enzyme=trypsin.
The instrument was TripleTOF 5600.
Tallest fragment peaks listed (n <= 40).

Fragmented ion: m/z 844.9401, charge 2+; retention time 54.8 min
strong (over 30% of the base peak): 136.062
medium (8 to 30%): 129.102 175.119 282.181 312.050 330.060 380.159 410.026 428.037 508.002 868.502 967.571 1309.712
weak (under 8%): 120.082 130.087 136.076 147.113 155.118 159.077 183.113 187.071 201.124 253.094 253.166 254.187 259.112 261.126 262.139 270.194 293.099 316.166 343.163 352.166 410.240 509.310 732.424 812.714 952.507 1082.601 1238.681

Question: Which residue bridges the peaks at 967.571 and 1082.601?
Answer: A difference of 115.030 is observed; it matches aspartate (D), residue mass 115.027.

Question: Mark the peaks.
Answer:
y1 +R	175.119
y9	868.502
y10 +V	967.571
y11 +D	1082.601
y13 +GV	1238.681
b3 +S(+79.97)LV	380.159
b2-98	183.113
b3-98	282.181
b5-98	410.240
b6-98	509.310
a2	253.094
a3	352.166
internal AGVD	343.163

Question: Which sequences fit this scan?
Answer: S(+79.97)LVAGVDVPVQVGGGVR (confidence 99%)

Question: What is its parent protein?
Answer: 1-(5-phosphoribosyl)-5-[(5-phosphoribosylamino)methylideneamino] imidazole-4-carboxamide isomerase (hisA, A6TBC7), residues 67 to 83.

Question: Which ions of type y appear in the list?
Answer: y1, y9, y10, y11 and y13.

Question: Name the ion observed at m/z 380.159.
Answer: Peak at m/z 380.159, assigned b3: the first 3 residues (SLV), charge 1+.

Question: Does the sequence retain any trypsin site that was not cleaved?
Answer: No site was missed.